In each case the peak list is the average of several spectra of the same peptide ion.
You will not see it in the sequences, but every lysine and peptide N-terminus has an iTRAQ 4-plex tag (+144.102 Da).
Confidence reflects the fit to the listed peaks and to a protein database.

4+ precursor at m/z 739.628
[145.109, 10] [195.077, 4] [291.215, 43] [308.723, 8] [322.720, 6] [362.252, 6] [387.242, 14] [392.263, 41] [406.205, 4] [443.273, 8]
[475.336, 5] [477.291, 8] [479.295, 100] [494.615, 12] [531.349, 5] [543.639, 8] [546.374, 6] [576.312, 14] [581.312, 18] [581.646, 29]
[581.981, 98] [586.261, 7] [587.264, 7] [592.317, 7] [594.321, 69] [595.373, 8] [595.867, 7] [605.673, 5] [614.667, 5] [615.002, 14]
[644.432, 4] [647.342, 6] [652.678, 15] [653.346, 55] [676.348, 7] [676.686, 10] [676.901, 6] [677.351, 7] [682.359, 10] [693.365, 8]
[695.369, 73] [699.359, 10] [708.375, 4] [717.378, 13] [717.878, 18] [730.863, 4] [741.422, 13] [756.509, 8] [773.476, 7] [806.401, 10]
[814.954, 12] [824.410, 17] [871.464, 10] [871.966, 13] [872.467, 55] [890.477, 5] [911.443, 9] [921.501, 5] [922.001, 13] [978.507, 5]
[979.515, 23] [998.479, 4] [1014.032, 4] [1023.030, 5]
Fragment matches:
291.215	y1
392.263	y2
479.295	y3
594.321	y4
695.369	y5
824.410	y6
911.443	y7
998.479	y8
531.349	b2
644.432	b3
322.720	b3++
773.476	b4
387.242	b4++
595.373	b7++
676.901	b8++
741.422	b9++
494.615	b9+++
814.954	b10++
543.639	b10+++
872.467	b11++
581.981	b11+++
922.001	b12++
615.002	b12+++
979.515	b13++
653.346	b13+++
1023.030	b14++
682.359	b14+++
576.312	y4-H2O
806.401	y6-H2O
1014.032	b14-H2O++
145.109	tag ion
595.867	b7++ isotope
Best hit: KNIESGKYEFDVDSSETDSTK (secure)
Monoisotopic mass: 2954.4844 Da; Share of listed intensity explained: 74%; Order not fixed by the main ion series: K1-N2, S5-K7

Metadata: The sample was prepared from Plasmodium falciparum. Fragmentation was done with HCD.